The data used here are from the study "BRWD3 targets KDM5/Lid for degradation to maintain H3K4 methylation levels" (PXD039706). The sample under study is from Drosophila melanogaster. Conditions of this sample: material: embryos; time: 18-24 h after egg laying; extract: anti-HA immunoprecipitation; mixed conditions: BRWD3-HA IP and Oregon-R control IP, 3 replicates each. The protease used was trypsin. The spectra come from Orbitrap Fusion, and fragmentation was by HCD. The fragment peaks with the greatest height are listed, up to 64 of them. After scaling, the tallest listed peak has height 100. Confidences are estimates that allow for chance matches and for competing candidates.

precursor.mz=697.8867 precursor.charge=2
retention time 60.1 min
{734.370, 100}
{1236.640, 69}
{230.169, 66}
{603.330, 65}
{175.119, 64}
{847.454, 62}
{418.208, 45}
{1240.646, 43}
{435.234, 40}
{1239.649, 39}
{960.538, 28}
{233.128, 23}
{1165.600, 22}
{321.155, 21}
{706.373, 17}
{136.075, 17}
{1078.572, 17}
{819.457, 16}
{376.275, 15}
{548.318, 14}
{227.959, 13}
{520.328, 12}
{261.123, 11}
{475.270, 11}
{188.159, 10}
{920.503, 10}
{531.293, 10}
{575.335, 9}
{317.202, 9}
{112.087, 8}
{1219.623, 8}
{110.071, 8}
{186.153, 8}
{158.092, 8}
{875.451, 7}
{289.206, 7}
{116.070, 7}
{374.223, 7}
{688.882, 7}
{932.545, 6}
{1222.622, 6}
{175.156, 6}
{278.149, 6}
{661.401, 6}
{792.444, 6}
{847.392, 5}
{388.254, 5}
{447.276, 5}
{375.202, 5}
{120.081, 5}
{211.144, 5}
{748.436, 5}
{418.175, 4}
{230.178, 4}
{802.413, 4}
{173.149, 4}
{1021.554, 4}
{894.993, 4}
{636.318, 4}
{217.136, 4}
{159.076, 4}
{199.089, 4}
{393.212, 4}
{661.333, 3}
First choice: [+229.1629]-SGTQMILPYR [99%]
Chemical formula: C59[13C]4H104N15[15N]O17S; Calculated mass: 1393.7591 Da; Precursor error: -0.2 ppm; Bonds covered: 8 of 9; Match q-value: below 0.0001; Measured neutral mass: 1393.759 Da
Interpreted peaks:
112.09: Imm-R-NH3
136.08: Imm-Y
158.09: y1-NH3
159.08: internal GT
175.12: y1
211.14: internal LP
230.17: whole tag
233.13: internal PY-CO
261.12: internal PY
289.21: a1
317.20: b1
321.16: y2-NH3
374.22: b2
418.18: internal GTQM
418.21: y3-NH3
435.23: y3
447.28: a3
475.27: b3
531.29: y4-NH3
548.32: y4
575.34: a4
603.33: b4
661.40: y5
688.88: parent-H2O^2
706.37: a5
734.37: b5
792.44: y6
819.46: a6
847.45: b6
920.50: y7
932.55: a7
960.54: b7
1021.55: y8
1078.57: y9